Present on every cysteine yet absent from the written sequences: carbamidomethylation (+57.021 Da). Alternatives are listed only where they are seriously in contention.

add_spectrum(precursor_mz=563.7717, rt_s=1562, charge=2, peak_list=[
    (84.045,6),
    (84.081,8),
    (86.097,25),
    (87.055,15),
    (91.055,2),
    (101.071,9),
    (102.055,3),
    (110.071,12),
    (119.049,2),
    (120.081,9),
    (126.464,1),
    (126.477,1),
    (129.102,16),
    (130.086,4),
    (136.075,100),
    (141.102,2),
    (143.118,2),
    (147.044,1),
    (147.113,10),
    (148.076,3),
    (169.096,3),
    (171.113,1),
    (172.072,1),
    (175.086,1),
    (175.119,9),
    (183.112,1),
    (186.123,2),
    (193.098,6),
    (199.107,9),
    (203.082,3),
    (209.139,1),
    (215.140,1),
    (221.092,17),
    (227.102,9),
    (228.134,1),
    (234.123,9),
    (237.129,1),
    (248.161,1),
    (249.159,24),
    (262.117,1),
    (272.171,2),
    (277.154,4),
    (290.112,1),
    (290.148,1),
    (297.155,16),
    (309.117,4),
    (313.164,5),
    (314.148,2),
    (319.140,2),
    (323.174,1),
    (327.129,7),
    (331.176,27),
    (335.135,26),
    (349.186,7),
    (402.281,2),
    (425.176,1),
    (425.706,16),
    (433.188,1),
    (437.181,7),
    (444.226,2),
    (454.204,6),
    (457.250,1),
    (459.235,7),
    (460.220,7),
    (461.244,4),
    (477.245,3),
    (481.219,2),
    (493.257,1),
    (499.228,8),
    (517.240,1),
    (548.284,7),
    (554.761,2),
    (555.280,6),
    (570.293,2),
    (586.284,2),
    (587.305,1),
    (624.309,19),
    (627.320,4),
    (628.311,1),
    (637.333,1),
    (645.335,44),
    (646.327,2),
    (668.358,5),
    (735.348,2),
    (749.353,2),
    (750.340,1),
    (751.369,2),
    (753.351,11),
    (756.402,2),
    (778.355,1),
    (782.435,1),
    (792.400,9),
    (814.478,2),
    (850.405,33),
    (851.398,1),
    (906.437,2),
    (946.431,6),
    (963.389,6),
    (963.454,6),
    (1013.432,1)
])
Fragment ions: y1 +K (147.113) | y2 +W(ox) (349.186) | y3 +Q (477.245) | y4 +A (548.284) | y5 +P (645.335) | y5^2 (323.174) | y6 +F (792.400) | y7 +N (906.437) | y8 +G (963.454) | b2 +YG (221.092) | b3 +N (335.135) | b7 (778.355) | y1-18 (129.102) | y1-17 (130.086) | y2-18 (331.176) | y3-18 (459.235) | y3-17 (460.220) | y5-17 (628.311) | y8-17 (946.431) | b2-18 (203.082) | b8-17 (963.389) | a2 (193.098) | prec-18^2 (554.761) | int(PAQ) (297.155) | int(GNF) (319.140) | int(FPAQ) (444.226) | int(PAQW(ox)) (499.228) | imm Q-17 (84.045) | imm K-17 (84.081) | imm N (87.055) | imm Q (101.071) | imm F (120.081) | imm Y (136.075)
Interpretation: YGNFPAQW(ox)K
Estimated confidence: probable
PTMs: oxidation on W8
Elemental formula: C54H71N13O14
Monoisotopic mass: 1125.5243 Da
Error: +4.0 ppm
Explained intensity: 57%
Bond coverage: 8 of 8
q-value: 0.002
Protein match: Flavodoxin-like domain-containing protein (SMACR_00501, A0A8S8ZX84)
Position in protein: 83-91
Species: Sordaria macrospora
Precursor neutral mass: 1125.529 Da
Order not fixed by the main ion series: none

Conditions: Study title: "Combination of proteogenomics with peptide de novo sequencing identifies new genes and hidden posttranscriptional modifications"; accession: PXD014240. The sample analysed here came from Sordaria macrospora. Proteins were proteolysed with trypsin.